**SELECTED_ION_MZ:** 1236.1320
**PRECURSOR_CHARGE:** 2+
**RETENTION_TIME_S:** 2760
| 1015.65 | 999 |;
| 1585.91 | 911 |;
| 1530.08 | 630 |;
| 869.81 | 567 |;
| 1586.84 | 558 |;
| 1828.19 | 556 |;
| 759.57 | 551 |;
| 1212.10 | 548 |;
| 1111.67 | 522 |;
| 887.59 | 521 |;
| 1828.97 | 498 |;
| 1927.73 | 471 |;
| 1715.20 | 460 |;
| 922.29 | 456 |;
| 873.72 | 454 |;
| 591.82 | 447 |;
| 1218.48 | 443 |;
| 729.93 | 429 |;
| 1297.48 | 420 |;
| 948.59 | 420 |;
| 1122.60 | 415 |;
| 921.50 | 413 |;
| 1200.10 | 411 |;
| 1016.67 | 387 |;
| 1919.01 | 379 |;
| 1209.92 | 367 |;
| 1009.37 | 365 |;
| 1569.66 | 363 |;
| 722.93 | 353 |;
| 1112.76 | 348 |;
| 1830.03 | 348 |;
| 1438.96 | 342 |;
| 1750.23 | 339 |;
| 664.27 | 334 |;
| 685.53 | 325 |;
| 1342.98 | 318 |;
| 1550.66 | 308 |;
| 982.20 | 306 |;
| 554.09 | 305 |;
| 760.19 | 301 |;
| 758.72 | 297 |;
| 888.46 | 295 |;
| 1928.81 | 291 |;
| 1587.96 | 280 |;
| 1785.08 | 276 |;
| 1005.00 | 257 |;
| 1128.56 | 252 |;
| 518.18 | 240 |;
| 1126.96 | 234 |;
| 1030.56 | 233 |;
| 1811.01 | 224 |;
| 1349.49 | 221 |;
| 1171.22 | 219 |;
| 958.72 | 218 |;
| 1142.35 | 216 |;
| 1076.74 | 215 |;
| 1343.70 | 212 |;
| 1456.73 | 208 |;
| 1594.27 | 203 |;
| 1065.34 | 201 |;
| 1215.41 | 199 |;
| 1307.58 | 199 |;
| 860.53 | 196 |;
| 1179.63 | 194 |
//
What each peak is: 887.59 -> y(8) | 1015.65 -> y(9) | 1128.56 -> y(10) | 1342.98 -> y(12) | 1585.91 -> y(14) | 1828.97 -> y(16) | 1343.70 -> b(12) | 1456.73 -> b(13) | 1785.08 -> b(16) | 1811.01 -> y(16)-H2O | 1111.67 -> b(10)-H2O or y(10)-NH3 | 888.46 -> y(8) isotope | 1016.67 -> y(9) isotope | 1586.84 -> y(14) isotope | 1830.03 -> y(16) isotope
Possible peptides:
1. VEESVVNQ[+0.9840]GWITLQEAGINLDR, low
2. VEESVVN[+0.9840]QGWITLQEAGINLDR, very low
Too few site-determining ions to place the modification firmly.
Source protein: Bifunctional ligase/repressor BirA (birA, P06709); Protein positions: 214-235

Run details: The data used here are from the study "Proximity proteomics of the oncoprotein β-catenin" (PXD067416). Sample organism: Homo sapiens. Recorded for this sample: strain: HEK293T; material: cells, streptavidin pull-down of biotinylated proteins; genotype: BioID-CTNNB1 fusion, transient; treatment: biotin; dose: 50 µM biotin; time: 18 h biotin labelling; medium: DMEM with 10% fetal bovine serum. Proteins were proteolysed with trypsin. Spectra from LTQ Orbitrap Velos, fragmentation method CID. Fragments were measured at unit resolution, so match them within 0.5 m/z.